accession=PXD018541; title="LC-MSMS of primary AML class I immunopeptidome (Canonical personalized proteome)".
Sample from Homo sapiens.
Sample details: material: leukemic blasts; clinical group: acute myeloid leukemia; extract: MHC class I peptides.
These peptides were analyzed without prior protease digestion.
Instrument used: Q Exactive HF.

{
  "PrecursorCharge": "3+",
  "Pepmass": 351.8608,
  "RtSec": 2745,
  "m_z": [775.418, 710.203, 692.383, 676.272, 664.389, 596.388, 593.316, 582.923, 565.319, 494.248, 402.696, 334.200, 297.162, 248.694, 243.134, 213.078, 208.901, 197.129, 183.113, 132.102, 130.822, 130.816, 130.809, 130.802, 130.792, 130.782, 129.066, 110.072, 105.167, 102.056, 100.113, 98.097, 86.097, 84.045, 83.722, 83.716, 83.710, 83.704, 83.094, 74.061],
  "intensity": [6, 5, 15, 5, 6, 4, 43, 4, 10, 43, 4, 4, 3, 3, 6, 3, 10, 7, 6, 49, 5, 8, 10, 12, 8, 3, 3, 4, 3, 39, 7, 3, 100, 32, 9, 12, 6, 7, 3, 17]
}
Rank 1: RHAEVVTEL
Est. probability: 98%
Alternatives: n/a
PTMs: none
Molecular formula: C45H76N14O15
Calculated monoisotopic mass: 1052.5615 Da
Error: -0.8 ppm
Bond coverage: 4 of 8
Protein match: Rhophilin-1 (RHPN1, Q8TCX5)
Residues: 567-575
Taxon: Homo sapiens
Neutral mass: 1052.561 Da
Assigned peaks: 74.061 T immonium, 84.045 E-H2O immonium, 86.097 L/I immonium, 102.056 E immonium, 110.072 H immonium, 132.102 y1, 243.134 y2-H2O, 297.162 b5^2, 494.248 b4, 565.319 a5, 593.316 b5, 664.389 a6, 692.383 b6, 775.418 b7-H2O